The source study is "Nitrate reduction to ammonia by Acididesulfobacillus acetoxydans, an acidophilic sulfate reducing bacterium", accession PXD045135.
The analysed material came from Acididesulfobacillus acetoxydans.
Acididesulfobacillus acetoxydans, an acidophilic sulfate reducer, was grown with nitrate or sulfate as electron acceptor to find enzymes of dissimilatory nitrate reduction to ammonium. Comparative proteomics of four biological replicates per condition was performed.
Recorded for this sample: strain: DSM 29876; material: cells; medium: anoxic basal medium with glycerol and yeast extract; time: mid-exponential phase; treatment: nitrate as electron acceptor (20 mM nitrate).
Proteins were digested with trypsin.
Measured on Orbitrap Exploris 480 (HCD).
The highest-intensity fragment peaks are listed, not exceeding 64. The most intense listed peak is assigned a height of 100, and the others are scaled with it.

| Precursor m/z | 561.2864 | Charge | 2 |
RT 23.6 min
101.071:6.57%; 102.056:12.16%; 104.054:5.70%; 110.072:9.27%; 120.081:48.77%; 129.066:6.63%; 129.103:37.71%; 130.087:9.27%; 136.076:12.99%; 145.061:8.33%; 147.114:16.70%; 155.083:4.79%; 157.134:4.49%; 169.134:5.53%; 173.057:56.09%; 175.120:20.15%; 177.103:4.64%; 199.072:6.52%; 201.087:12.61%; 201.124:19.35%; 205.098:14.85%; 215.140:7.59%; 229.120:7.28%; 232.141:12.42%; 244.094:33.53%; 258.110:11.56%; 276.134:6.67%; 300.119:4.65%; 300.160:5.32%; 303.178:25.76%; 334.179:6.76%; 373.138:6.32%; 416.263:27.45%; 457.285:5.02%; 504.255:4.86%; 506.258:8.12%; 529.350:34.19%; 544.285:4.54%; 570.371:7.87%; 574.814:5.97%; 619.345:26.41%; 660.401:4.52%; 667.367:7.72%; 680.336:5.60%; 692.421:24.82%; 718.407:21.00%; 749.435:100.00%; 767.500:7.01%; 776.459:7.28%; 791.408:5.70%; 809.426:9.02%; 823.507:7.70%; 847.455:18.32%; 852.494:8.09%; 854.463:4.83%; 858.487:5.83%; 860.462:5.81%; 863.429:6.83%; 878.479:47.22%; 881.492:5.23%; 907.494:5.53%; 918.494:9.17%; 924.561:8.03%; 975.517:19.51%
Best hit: DGAEGYLLAGR, firm
Elemental formula: C48H76N14O17
Calculated monoisotopic mass: 1120.5513 Da
Explained intensity: 51%
Cleavages seen: 9 of 10
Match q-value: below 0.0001
Taxon: Acididesulfobacillus acetoxydans
Precursor neutral mass: 1120.558 Da
Assignments: int GA-CO (101.07), immonium E (102.06), int GA (129.07), immonium Y (136.08), a2 (145.06), b2 (173.06), y1 (175.12), int AE (201.09), y2 (232.14), b3 (244.09), int GAE (258.11), y3 (303.18), int GYL (334.18), b4 (373.14), y4 (416.26), y5 (529.35), y6 (692.42), y7 (749.44), y8-H2O (860.46), y8 (878.48)